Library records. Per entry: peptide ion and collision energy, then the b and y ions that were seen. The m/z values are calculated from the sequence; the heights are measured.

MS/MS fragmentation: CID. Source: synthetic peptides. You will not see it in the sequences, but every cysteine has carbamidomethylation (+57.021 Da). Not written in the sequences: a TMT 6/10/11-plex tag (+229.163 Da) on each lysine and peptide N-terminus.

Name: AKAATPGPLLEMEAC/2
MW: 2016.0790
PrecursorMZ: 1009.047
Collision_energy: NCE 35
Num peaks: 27
510.169 1 y4
528.334 4 b7++
576.861 2 b8++
633.403 19 b9++
639.211 1 y5
658.465 7 b2
689.945 30 b10++
729.502 6 b3
752.295 1 y6
754.466 67 b11++
800.539 18 b4
819.986 30 b12++
858.947 4 y14++
865.379 5 y7
884.508 100 b13++
901.587 68 b5
920.026 78 b14++
962.432 5 y8
1055.661 7 b7
1116.506 31 y10
1152.714 2 b8
1217.554 6 y11
1265.798 6 b9
1359.628 1 y13
1378.882 9 b10
1507.925 5 b11
1638.965 2 b12

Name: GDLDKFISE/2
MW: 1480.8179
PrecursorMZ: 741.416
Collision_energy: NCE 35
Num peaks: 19
287.192 2 b1
402.219 25 b2
484.269 1 y6++
494.297 16 b5++
495.245 2 y4
515.303 7 b3
540.811 2 y7++
567.832 84 b6++
598.324 1 y8++
624.374 100 b7++
630.330 89 b4
667.890 58 b8++
852.503 71 y5
967.530 7 y6
987.588 3 b5
1080.614 23 y7
1134.656 1 b6
1195.641 4 y8
1247.740 1 b7

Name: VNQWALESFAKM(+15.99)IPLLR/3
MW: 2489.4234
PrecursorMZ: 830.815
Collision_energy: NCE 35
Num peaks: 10
498.340 100 y4
710.931 50 y10++
757.419 100 b4
758.459 50 y6
866.993 100 b11++
940.511 100 b12++
997.053 50 b13++
1070.583 100 b7
1157.615 50 b8
1158.663 100 b16++

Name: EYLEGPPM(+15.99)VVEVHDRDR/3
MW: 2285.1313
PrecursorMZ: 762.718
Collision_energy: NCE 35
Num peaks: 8
446.247 17 y3
522.276 17 b2
635.360 33 b3
821.424 33 b5
920.953 67 b14++
964.470 17 y16++
1025.512 50 y8
1056.517 100 b16++

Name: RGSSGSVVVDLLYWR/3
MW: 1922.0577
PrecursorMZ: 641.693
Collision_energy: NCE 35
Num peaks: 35
337.693 2 b5++
361.198 4 y2
375.719 16 y5++
381.209 8 b6++
386.271 2 b1
430.743 33 b7++
433.232 3 y6++
443.293 1 b2
480.277 26 b8++
524.262 20 y3
529.811 26 b9++
530.325 10 b3
532.300 2 y8++
581.835 3 y9++
587.325 100 b10++
617.357 9 b4
625.351 16 y10++
637.346 1 y4
643.867 2 b11++
653.861 2 y11++
674.378 3 b5
697.377 1 y12++
700.409 21 b12++
740.893 2 y13++
750.430 34 y5
761.410 7 b6
769.404 2 y14++
781.941 11 b13++
860.479 19 b7
865.457 33 y6
874.980 6 b14++
959.547 11 b8
964.525 22 y7
1063.594 7 y8
1173.642 2 b10

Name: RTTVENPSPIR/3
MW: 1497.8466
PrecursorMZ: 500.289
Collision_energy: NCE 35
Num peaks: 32
175.119 27 y1
193.639 2 b1++
236.648 1 y4++
244.163 4 b2++
285.174 17 y5++
288.203 1 y2
294.687 6 b3++
342.195 2 y6++
344.221 10 b4++
385.256 23 y3
386.271 12 b1
406.717 1 y7++
408.742 69 b5++
456.251 2 y8++
465.764 100 b6++
472.288 18 y4
487.319 5 b2
514.290 17 b7++
557.299 3 y10++
557.806 70 b8++
569.341 76 y5
588.367 2 b3
606.333 20 b9++
662.875 91 b10++
683.383 38 y6
687.435 6 b4
812.426 5 y7
816.478 7 b5
911.495 3 y8
930.521 7 b6
1012.542 1 y9
1114.605 2 b8

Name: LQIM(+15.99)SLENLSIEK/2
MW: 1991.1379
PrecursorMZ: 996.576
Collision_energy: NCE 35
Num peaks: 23
343.254 25 b1
376.276 88 y1
471.313 50 b2
505.318 50 y2
584.397 50 b3
618.402 25 y3
705.434 75 y4
731.432 25 b4
818.518 38 y5
825.453 50 y12++
931.548 25 b6
932.561 100 y6
1060.591 25 b7
1061.604 62 y7
1174.688 38 y8
1261.720 50 y9
1287.718 25 b9
1374.750 25 b10
1408.755 50 y10
1487.834 12 b11
1521.840 50 y11
1616.877 38 b12
1649.898 12 y12